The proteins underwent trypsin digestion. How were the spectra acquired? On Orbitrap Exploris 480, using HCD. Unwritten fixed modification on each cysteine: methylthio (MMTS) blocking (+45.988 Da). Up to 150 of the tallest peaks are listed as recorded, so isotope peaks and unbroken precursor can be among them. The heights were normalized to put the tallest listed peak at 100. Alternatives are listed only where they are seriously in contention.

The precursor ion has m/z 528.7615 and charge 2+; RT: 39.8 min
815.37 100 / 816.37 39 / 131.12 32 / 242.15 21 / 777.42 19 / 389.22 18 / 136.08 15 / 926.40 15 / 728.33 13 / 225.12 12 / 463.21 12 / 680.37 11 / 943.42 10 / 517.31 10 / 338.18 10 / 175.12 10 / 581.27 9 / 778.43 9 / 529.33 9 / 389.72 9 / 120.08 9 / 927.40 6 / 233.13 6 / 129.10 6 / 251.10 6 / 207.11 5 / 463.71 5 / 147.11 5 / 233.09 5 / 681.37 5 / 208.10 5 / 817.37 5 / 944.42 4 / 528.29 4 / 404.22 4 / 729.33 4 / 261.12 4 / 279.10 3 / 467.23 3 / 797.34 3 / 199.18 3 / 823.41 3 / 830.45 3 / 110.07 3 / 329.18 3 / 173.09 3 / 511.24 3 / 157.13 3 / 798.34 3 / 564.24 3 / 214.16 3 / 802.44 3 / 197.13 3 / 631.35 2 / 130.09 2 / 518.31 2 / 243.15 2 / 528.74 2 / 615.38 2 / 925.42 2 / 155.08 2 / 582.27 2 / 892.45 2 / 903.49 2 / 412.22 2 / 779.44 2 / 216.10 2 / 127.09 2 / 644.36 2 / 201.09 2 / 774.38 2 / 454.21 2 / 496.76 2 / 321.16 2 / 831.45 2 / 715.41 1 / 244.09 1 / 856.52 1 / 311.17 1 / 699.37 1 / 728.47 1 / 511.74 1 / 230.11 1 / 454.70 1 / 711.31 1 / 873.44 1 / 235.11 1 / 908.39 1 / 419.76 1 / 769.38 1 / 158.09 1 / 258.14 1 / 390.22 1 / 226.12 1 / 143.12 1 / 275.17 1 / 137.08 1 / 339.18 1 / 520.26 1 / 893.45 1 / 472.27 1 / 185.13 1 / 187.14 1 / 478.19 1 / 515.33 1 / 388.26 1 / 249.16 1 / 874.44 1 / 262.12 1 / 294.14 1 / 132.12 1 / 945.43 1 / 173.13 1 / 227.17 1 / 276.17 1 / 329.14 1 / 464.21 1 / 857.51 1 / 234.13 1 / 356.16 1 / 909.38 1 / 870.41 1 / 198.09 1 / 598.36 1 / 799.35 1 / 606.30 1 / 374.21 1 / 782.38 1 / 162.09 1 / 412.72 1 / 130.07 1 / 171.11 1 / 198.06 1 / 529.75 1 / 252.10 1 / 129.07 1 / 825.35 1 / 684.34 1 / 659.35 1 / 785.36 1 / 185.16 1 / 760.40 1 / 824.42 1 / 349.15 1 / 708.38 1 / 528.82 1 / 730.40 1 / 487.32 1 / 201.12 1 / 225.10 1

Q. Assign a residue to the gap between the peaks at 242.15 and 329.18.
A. They sit 87.03 apart, and that matches serine (S) (residue mass 87.03).

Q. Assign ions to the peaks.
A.
| m/z | ion |
|---|---|
| 175.12 | y1+ +R |
| 338.18 | y2+ +Y |
| 467.23 | y3+ +E |
| 581.27 | y4+ +N |
| 728.33 | y5+ +F |
| 815.37 | y6+ +S |
| 943.42 | y7+ +Q |
| 242.15 | b2+ +LQ |
| 329.18 | b3+ +S |
| 158.09 | y1-NH3+ |
| 321.16 | y2-NH3+ |
| 564.24 | y4-NH3+ |
| 711.31 | y5-NH3+ |
| 356.16 | y5-NH3++ |
| 925.42 | y7-H2O+ |
| 926.40 | y7-NH3+ |
| 463.21 | y7-H2O++ |
| 225.12 | b2-NH3+ |
| 311.17 | b3-H2O+ |
| 214.16 | a2+ |
| 198.09 | internal QS-H2O |
| 207.11 | internal SF-CO |
| 216.10 | internal QS |
| 235.11 | internal SF |
| 244.09 | internal NE |
| 262.12 | internal FN |
| 349.15 | internal SFN |
| 478.19 | internal SFNE |
| 120.08 | F immonium |
| 136.08 | Y immonium |
| 137.08 | Y immonium M+1 |
| 226.12 | b2-NH3+ M+1 |
| 243.15 | b2+ M+1 |
| 339.18 | y2+ M+1 |
| 463.71 | y7-H2O++ M+1 |
| 464.21 | y7-H2O++ M+2 |
| 582.27 | y4+ M+1 |
| 729.33 | y5+ M+1 |
| 816.37 | y6+ M+1 |
| 817.37 | y6+ M+2 |
| 927.40 | y7-NH3+ M+1 |
| 944.42 | y7+ M+1 |
| 945.43 | y7+ M+2 |

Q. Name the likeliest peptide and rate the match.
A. LQSFNEYR, 0.99

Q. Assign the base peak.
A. m/z: 815.37 | Ion: y6+ | Description: the last 6 residues (SFNEYR), charge 1+

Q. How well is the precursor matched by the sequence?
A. The deviation from the calculated m/z of 528.7591 is +4.6 ppm.

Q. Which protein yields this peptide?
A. Prostaglandin G/H synthase 1 (Ptgs1, Q63921), residues 462 to 469.

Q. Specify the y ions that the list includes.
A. y1, y2, y3, y4, y5, y6 and y7.